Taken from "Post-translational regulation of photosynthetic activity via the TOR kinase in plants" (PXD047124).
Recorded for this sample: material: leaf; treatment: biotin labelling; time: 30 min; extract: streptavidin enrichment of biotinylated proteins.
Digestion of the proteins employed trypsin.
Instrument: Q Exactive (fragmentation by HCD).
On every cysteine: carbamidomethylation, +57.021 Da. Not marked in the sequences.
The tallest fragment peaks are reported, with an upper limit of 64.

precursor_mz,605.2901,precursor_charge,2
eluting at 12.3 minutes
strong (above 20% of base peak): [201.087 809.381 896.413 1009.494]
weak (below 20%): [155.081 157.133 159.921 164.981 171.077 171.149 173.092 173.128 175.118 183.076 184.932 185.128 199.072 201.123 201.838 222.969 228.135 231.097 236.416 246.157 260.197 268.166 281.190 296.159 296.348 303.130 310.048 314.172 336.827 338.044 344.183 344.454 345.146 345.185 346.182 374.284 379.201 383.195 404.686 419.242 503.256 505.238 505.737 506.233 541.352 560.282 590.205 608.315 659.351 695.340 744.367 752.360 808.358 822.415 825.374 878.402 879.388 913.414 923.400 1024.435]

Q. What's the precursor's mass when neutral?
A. With 1.00728 as the proton mass, (m/z − 1.00728) × 2 = 1208.566 Da.

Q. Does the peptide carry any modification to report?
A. Modifications to report: none.

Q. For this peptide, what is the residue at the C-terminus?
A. Lysine, K.

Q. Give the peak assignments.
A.
379.201  y3
695.340  y6
752.360  y7
809.381  y8
896.413  y9
1009.494  y10
201.087  b2
314.172  b3
878.402  y9-H2O
879.388  y9-NH3
183.076  b2-H2O
296.159  b3-H2O
383.195  b4-H2O
173.092  a2
157.133  internal AI-CO
173.128  internal IS-CO
185.128  internal AI
201.123  internal IS
303.130  internal GGST

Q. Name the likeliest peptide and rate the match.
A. EAISGGSTQTMK
Assignment confidence: 0.99
Close rivals: none

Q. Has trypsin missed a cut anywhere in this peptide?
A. No missed cleavages.